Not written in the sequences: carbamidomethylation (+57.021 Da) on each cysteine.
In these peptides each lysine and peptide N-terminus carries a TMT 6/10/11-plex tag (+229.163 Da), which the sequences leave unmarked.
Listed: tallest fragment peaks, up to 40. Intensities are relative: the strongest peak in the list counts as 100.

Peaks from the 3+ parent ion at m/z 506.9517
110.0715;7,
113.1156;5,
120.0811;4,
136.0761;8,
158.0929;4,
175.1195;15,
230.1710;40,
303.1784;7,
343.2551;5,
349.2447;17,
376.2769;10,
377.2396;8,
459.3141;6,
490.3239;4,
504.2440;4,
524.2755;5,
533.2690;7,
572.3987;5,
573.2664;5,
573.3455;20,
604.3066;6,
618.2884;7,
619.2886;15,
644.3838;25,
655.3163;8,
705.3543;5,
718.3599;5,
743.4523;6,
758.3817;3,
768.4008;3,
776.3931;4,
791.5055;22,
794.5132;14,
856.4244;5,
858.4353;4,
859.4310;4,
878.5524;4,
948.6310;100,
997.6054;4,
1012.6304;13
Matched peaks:
y1 175.1195
y2 303.1784
y4 533.2690
y5 604.3066
y6 705.3543
y7 776.3931
b1 343.2551
b3 573.3455
b4 644.3838
b5 743.4523
y1-NH3 158.0929
y7-H2O 758.3817
y8-NH3 858.4353
tag ion 230.1710
Leading candidate: ITEAVATATEQR
Certainty: probable
Next best: none
Elemental formula: C61[13C]4H112N17[15N]O23
Mass error: +5.3 ppm
Matched intensity: 34%
Bond coverage: 9 of 11
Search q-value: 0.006
From protein: Protein CASP (CUX1, Q13948)
Protein positions: 428-439
Taxon: Homo sapiens
Order not fixed by the main ion series: T2-E3, T9-E10

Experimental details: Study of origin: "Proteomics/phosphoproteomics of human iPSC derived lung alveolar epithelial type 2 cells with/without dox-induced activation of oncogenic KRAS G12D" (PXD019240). The biological source of the sample is Homo sapiens. Sample conditions: strain: iPSC line with NKX2-1 GFP and SFTPC tdTomato reporters; material: iPSC-derived alveolar epithelial type 2 cells; genotype: doxycycline-inducible KRAS G12D in AAVS1; extract: whole proteome; tmt mix: doxycycline vs vehicle. The digest was prepared with trypsin. What were the spectra measured on? Q Exactive HF-X. Fragment m/z values are singly charged equivalents where a charge could be assigned, and as recorded otherwise.